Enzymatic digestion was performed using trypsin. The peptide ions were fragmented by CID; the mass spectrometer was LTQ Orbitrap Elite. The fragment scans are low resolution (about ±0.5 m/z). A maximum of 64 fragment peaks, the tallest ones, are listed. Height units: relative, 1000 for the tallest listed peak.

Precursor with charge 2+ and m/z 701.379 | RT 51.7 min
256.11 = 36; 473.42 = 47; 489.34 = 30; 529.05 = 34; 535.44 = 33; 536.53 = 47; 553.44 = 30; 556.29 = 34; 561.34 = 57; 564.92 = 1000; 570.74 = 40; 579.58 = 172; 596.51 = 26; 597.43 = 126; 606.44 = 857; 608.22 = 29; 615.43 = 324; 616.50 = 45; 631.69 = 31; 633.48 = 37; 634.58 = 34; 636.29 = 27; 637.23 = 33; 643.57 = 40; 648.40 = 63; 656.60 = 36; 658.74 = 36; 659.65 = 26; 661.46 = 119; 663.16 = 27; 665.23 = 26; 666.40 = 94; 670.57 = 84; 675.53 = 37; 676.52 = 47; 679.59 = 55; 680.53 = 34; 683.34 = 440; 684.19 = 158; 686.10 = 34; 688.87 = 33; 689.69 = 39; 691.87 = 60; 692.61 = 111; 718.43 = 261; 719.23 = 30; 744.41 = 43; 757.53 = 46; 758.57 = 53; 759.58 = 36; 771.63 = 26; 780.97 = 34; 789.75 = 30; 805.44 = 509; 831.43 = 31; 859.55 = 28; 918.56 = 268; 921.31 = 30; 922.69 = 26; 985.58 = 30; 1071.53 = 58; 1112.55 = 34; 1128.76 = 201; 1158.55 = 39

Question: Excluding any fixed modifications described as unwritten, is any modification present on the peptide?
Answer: Negative.

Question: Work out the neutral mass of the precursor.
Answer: By the relation M = (m/z − 1.00728) × 2, M is 1400.743 Da.

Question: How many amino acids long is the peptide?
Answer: Residue count: 14.

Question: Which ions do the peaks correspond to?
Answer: b_3-H2O 256.11 | y_4 473.42 | y_11(2+) 564.92 | b_6 597.43 | y_12-H2O(2+) 606.44 | y_12(2+) 615.43 | y_6 661.46 | b_7-H2O 666.40 | precursor-H2O(2+) 692.61 | y_7 718.43 | y_8 805.44 | y_9 918.56 | y_11 1128.76

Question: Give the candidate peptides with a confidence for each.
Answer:
* ATTPIISGGMNALR (prob. 0.99)

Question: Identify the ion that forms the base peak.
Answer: At m/z 564.92 the ion is y_11(2+), which denotes the last 11 residues (PIISGGMNALR), charge 2+.

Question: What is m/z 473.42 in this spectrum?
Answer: What appears at m/z 473.42 is y_4, namely the last 4 residues (NALR), charge 1+.

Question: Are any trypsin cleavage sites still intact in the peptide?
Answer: None.

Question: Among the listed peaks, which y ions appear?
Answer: y4, y6, y7, y8, y9, y11 and y12.